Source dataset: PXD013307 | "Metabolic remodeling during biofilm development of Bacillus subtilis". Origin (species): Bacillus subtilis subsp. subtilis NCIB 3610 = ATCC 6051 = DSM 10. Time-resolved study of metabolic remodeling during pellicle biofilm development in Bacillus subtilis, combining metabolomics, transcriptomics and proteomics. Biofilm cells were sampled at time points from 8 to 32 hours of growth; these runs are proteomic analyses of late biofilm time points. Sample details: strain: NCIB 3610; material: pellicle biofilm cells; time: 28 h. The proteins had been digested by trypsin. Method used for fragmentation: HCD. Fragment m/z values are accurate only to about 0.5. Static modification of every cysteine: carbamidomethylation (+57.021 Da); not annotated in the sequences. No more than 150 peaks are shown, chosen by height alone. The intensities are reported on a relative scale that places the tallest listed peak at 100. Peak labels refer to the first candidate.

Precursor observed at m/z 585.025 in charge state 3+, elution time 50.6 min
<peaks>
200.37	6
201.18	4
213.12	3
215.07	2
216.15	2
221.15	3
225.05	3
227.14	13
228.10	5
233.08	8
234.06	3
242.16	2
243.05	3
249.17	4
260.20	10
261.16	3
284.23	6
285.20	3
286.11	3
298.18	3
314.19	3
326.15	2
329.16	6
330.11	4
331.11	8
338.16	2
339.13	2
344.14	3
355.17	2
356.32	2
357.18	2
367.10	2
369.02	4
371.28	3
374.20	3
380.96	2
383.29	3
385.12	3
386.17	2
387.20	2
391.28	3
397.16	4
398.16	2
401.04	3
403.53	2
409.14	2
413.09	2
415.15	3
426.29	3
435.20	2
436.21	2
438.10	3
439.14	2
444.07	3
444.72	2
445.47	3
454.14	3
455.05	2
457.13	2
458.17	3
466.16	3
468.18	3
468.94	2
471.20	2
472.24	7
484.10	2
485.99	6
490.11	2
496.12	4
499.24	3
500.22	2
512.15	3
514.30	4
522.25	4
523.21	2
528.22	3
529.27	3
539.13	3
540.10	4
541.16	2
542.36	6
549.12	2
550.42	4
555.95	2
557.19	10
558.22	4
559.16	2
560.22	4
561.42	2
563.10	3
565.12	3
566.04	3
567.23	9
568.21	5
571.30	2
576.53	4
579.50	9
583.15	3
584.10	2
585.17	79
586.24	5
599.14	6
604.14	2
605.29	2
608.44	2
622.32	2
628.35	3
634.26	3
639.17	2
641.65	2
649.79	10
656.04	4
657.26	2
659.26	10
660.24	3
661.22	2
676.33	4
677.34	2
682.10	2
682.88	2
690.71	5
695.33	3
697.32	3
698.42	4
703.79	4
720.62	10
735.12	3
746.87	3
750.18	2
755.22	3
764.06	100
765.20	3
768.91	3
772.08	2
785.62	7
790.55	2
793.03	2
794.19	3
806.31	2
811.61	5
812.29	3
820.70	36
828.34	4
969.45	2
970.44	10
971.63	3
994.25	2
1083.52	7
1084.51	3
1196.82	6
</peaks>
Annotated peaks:
- b2, 227.14
- y2, 260.20
- y3, 331.11
- y5, 557.19
- y5 13C, 558.22
- b6, 628.35
- y13^2, 720.62
- y14^2, 764.06
- y15^2, 820.70
Match: ILSSNIRPVTDILALK
Posterior probability: 99%
Other contenders: none
Modifications: none | Calculated monoisotopic mass: 1752.0509 Da | Cleavages seen: 7 of 15 | Organism: Bacillus subtilis | Precursor neutral mass: 1752.053 Da | Residues whose order the peaks leave open: S4-I6, R7-D11, L15-K16